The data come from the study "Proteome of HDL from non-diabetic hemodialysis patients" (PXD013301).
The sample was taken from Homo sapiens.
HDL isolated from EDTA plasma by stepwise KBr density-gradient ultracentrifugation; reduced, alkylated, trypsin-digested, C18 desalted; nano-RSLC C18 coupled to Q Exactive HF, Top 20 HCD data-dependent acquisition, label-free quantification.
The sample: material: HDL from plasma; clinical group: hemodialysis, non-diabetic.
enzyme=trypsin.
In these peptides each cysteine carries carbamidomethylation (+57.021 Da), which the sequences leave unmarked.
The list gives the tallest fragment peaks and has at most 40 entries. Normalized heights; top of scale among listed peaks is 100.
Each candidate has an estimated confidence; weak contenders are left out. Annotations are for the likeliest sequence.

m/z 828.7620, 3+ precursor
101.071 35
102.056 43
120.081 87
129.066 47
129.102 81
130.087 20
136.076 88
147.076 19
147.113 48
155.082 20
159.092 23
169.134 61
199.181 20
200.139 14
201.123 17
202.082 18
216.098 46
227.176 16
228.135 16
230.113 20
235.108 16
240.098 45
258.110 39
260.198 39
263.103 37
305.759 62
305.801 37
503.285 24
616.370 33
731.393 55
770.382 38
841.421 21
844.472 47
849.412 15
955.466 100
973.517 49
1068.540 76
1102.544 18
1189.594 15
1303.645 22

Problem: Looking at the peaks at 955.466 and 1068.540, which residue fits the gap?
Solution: Peak-to-peak difference 113.074; matches leucine or isoleucine (L/I), residue mass 113.084.

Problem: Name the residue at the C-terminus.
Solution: K, lysine.

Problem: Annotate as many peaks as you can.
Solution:
  147.113 y1
  260.198 y2
  503.285 y4
  616.370 y5
  731.393 y6
  844.472 y7
  973.517 y8
  1102.544 y9
  1189.594 y10
  1303.645 y11
  263.103 b2
  770.382 b7
  841.421 b8
  955.466 b9
  1068.540 b10
  129.102 y1-18
  130.087 y1-17
  235.108 a2
  199.181 int(IL-28)
  200.139 int(NI-28)
  202.082 int(NS)
  227.176 int(IL)
  228.135 int(NI)
  101.071 imm Q
  102.056 imm E
  120.081 imm F

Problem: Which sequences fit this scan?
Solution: N[Deamidated]FVASHIANILNSEELDIQDLK
Estimated probability: 98%

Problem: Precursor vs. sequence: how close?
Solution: The deviation from the calculated m/z of 828.7587 is +3.9 ppm.

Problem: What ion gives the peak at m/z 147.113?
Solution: The peak at m/z 147.113 is assigned to y1, which represents the last residue (K), charge 1+.